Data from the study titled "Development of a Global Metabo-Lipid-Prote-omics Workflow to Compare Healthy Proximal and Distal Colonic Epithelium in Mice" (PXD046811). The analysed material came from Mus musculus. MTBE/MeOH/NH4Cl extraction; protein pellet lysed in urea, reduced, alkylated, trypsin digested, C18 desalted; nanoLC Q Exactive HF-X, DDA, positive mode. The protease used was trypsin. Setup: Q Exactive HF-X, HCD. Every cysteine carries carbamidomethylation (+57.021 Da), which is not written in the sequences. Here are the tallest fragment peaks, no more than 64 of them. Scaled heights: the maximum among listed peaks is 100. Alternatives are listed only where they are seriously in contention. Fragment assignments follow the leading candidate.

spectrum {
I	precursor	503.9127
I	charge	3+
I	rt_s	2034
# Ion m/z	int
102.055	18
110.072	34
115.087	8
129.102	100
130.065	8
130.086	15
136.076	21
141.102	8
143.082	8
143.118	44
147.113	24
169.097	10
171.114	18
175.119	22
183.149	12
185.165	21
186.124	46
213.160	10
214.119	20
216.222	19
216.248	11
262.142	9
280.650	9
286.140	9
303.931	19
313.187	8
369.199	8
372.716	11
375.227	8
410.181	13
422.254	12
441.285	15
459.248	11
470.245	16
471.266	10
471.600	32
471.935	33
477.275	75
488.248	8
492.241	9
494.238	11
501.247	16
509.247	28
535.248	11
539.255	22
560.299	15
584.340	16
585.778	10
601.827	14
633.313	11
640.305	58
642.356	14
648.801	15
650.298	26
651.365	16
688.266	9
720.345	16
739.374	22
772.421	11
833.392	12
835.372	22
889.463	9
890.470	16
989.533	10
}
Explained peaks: 175.119 y1, 459.248 y3, 560.299 y4, 280.650 y4++, 833.392 y7, 501.247 y9++, 410.181 b5, 509.247 b6, 492.241 y9-H2O++, 585.778 b13-H2O++, 102.055 immonium E, 110.072 immonium H
Peptide call: SGGHAVPAGSETHFR
Estimated probability: 0.85
PTMs: none
Explained intensity: 16%
Organism: Mus musculus
Measured neutral mass: 1508.716 Da
Specificity: one end was not made by the enzyme
Order not fixed by the main ion series: S1-A5, P7-A8, G9-E11, H13-F14